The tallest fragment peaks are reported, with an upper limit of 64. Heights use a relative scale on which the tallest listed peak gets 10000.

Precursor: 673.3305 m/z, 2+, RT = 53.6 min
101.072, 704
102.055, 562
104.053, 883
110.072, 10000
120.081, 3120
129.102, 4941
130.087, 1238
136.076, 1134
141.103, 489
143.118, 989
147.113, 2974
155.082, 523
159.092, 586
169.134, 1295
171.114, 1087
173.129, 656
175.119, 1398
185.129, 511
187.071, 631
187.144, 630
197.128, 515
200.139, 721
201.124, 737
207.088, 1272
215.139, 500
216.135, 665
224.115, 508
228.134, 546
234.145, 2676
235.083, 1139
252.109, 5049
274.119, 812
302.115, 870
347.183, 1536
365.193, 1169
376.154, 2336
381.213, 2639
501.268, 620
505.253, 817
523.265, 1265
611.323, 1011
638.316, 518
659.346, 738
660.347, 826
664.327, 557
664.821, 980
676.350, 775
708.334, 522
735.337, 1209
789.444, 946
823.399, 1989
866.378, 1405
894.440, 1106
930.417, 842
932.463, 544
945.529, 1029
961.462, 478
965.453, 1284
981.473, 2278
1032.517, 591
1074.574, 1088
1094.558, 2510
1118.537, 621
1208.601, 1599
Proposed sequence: HNLSAPDMVFSK (firm, 99%)
Mods: none
Molecular formula: C59H92N16O18S
Monoisotopic mass: 1344.6496 Da
Error: -2.4 ppm
Explained intensity: 69%
Backbone bonds with an ion: 10 of 11
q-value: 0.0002
Precursor neutral mass: 1344.646 Da
Order taken from the database: P6-D7
Peak annotations: {"104.053": "imm M", "110.072": "imm H", "120.081": "imm F", "129.102": "y_1-18", "130.087": "y_1-17", "147.113": "y_1", "173.129": "int(LS-28)", "200.139": "int(NL-28)", "201.124": "int(LS)", "216.135": "y_2-18", "224.115": "a_2", "228.134": "int(NL)", "234.145": "y_2", "235.083": "b_2-17", "252.109": "b_2", "347.183": "b_3-18", "365.193": "b_3", "381.213": "y_3", "505.253": "b_5-18", "523.265": "b_5", "611.323": "y_5", "664.327": "p-18^2+", "664.821": "p-17^2+", "708.334": "y_6-18", "735.337": "b_7", "823.399": "y_7", "866.378": "b_8", "894.440": "y_8", "965.453": "b_9", "981.473": "y_9", "1094.558": "y_10", "1208.601": "y_11"}

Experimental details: This sample is of Methylocystis hydrogenophila origin. Cell pellets lysed by sonication in 2% sodium deoxycholate with TCEP at 95 °C, alkylated with iodoacetamide, digested with LysC and trypsin, SDC removed with TFA, C18 desalted; label-free LC-MS/MS on Q Exactive. Sample details: strain: SC2; material: cells. Proteins were subjected to digestion with trypsin. Acquired on Q Exactive.